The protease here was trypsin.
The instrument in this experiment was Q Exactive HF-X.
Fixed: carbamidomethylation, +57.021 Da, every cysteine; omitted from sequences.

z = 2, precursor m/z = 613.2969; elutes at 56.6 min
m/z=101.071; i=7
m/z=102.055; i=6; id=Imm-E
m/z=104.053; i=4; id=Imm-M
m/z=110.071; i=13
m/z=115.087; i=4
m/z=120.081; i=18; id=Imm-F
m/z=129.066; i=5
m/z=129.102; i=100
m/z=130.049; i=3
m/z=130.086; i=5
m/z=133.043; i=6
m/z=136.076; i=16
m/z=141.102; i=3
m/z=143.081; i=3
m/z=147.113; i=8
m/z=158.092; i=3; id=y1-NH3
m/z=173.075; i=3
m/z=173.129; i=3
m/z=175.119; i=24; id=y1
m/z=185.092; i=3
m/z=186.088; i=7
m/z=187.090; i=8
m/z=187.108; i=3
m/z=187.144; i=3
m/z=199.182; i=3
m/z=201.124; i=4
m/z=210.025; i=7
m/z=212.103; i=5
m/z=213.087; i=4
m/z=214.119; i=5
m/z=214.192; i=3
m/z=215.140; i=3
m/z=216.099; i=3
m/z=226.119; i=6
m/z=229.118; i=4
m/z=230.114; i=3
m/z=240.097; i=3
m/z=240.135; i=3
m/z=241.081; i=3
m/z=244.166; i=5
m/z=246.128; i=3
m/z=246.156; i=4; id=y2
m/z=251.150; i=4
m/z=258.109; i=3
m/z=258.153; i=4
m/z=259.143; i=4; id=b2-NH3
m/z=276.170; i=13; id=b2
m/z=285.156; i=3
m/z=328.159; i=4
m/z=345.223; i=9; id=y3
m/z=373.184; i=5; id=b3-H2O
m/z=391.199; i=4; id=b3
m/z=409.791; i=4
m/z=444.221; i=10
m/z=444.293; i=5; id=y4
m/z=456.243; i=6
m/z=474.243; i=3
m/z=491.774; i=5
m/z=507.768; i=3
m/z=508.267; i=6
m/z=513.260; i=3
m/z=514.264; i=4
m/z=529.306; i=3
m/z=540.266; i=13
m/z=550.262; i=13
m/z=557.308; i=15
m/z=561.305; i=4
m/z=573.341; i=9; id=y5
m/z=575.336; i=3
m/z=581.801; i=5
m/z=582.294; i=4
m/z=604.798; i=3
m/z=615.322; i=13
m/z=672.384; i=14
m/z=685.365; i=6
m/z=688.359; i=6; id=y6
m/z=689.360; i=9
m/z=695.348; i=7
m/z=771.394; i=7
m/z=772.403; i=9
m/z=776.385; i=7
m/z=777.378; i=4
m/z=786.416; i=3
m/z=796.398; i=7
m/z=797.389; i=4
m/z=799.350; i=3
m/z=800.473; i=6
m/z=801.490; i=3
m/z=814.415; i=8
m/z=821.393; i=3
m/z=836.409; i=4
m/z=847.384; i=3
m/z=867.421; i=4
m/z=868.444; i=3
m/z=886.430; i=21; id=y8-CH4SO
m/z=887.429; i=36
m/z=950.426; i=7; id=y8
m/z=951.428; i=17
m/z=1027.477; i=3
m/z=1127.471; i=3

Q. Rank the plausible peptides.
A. FKDM(+15.99)DEVVAR (0.99)

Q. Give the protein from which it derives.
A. Aldehyde dehydrogenase (DPMN_143499, A0A9D4GH85, Dreissena polymorpha), residues 406 to 415 (other genes whose proteins hold it: 1).

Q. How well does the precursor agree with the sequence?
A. The error is -1.3 ppm, given a calculated m/z of 613.2977.

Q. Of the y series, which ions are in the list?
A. y1, y2, y3, y4, y5, y6 and y8.

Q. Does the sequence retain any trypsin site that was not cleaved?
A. 1 (after K2).